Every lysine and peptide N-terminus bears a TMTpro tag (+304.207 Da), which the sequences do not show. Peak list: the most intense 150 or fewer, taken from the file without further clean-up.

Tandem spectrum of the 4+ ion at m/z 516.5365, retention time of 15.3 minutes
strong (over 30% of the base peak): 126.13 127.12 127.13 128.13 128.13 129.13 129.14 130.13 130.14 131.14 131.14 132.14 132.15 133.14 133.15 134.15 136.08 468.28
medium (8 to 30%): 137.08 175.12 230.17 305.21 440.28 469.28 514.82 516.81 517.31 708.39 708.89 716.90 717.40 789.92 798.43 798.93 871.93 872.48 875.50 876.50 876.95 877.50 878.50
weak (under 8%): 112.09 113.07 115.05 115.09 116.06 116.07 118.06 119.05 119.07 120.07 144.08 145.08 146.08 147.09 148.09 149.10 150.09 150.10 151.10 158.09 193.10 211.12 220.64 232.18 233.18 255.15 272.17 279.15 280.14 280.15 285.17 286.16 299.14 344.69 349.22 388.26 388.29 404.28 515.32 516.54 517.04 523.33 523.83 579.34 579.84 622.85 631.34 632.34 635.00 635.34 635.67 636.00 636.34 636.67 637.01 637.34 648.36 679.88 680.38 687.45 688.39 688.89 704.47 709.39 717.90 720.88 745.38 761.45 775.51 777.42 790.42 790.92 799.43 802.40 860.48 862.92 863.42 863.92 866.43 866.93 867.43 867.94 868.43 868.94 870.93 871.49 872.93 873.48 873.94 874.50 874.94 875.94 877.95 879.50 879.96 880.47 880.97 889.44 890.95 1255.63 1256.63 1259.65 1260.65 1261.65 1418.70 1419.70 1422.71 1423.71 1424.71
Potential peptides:
1) YYGGGSEGGRAPKR | 0.99
Molecular formula: C78[13C]14H145N23[15N]4O26
Monoisotopic mass: 2062.1205 Da
Mass error: -1.8 ppm
Bonds covered: 10 of 13
Source protein: Heterogeneous nuclear ribonucleoprotein L (HNRNPL, P14866)
Position in protein: 47-60
Species: Homo sapiens
Annotated peaks: imm. R-NH3 at 112.09, reporter at 126.13, reporter at 127.12, reporter at 127.13, reporter at 128.13, reporter at 128.13, reporter at 129.13, reporter at 129.14, reporter at 130.13, reporter at 130.14, reporter at 131.14, reporter at 131.14, reporter at 132.14, reporter at 132.15, reporter at 133.14, reporter at 133.15, reporter at 134.15, imm. Y at 136.08, imm. Y M+1 at 137.08, y1-NH3 at 158.09, y1 at 175.12, internal GRA at 285.17, whole tag at 305.21, y7^3+ at 349.22, y4^2+ at 388.26, a1 at 440.28, b1 at 468.28, b1 M+1 at 469.28, y7-NH3^2+ at 514.82, y7-NH3^2+ M+1 at 515.32, prec^4+ at 516.54, y7^2+ at 523.33, y7^2+ M+1 at 523.83, y8-NH3^2+ at 579.34, y8-NH3^2+ M+1 at 579.84, y9-NH3^2+ at 622.85, b2 at 631.34, b2 M+1 at 632.34, y11-NH3^2+ at 679.88, y11-NH3^2+ M+1 at 680.38, y3-NH3 at 687.45, y11^2+ at 688.39, y11^2+ M+1 at 688.89, y3 at 704.47, y12-NH3^2+ at 708.39, y12-NH3^2+ M+1 at 708.89, y12-NH3^2+ M+2 at 709.39, y12^2+ at 716.90, y12^2+ M+1 at 717.40, y12^2+ M+2 at 717.90, b4 at 745.38, y4 at 775.51, y13-NH3^2+ at 789.92, y13-NH3^2+ M+1 at 790.42, y13-NH3^2+ M+2 at 790.92, y13^2+ at 798.43, y13^2+ M+1 at 798.93, y13^2+ M+2 at 799.43, b5 at 802.40, b6 at 889.44

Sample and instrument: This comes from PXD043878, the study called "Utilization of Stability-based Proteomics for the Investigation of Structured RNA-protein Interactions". Taxon: Homo sapiens. Protein digestion was performed with trypsin. MS/MS on Orbitrap Exploris 480, fragmentation by HCD.